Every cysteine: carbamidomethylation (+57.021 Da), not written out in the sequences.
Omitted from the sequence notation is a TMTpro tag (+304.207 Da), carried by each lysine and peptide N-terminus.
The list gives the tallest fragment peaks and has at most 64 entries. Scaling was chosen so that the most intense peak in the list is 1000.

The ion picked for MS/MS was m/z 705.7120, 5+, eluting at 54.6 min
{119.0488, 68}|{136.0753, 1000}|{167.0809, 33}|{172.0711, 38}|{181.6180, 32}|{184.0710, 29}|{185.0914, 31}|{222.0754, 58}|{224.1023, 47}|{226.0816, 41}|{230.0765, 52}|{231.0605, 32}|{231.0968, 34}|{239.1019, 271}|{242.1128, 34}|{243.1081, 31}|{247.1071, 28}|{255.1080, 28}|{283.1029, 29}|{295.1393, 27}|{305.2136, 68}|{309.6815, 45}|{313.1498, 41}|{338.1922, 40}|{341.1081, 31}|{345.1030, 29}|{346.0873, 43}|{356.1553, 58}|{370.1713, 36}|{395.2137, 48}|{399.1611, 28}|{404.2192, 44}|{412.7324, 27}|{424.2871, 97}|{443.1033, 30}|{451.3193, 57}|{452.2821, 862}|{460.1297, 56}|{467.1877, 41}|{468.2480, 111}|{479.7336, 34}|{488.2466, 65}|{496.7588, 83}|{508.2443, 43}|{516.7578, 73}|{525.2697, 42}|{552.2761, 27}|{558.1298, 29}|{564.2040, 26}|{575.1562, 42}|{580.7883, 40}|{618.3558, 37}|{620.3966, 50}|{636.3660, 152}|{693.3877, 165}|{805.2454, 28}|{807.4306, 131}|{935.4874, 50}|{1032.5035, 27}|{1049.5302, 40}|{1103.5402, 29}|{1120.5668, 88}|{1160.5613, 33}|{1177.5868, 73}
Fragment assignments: 239.1019 is y2, 452.2821 is b1, 636.3660 is b3, 693.3877 is b4, 807.4306 is b5, 935.4874 is b6, 1049.5302 is b8, 1120.5668 is b9, 1177.5868 is b10, 618.3558 is b3-H2O, 1032.5035 is b8-NH3, 1103.5402 is b9-NH3, 1160.5613 is b10-NH3, 424.2871 is a1, 167.0809 is internal-PS-H2O, 172.0711 is internal-GN, 185.0914 is internal-PS, 224.1023 is internal-PSG-H2O, 230.0765 is internal-DN, 231.0605 is internal-DD, 231.0968 is internal-TE, 242.1128 is internal-PSG, 243.1081 is internal-NQ, 295.1393 is internal-PSQ-H2O, 313.1498 is internal-PSQ, 345.1030 is internal-DND, 346.0873 is internal-DDD, 356.1553 is internal-PSGN, 370.1713 is internal-GPSQ, 460.1297 is internal-DNDD, 136.0753 is immonium Y, 305.2136 is cleaved tag
Plausible peptides:
#1 FPSGNQGGAGPSQGSGGGTGGSVYTEDNDDDLYG, probability 90%
PTMs: only the fixed ones
Elemental formula: C140[13C]7H215N39[15N]2O60
Theoretical neutral mass: 3523.5208 Da
Backbone bonds with an ion: 9 of 33
Source protein: Transitional endoplasmic reticulum ATPase (VCP, P55072)
Species: Homo sapiens
Order taken from the database: P2-S3, P11-L32, Y33-G34

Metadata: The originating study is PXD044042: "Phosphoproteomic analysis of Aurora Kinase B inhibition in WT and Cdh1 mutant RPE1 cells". Material from Homo sapiens was analysed. Sample details: strain: RPE1; material: cells; tmt mix: wild type and Cdh1 mutant, barasertib and untreated. The proteins were cleaved with trypsin. Spectra were recorded on Orbitrap Eclipse using HCD fragmentation.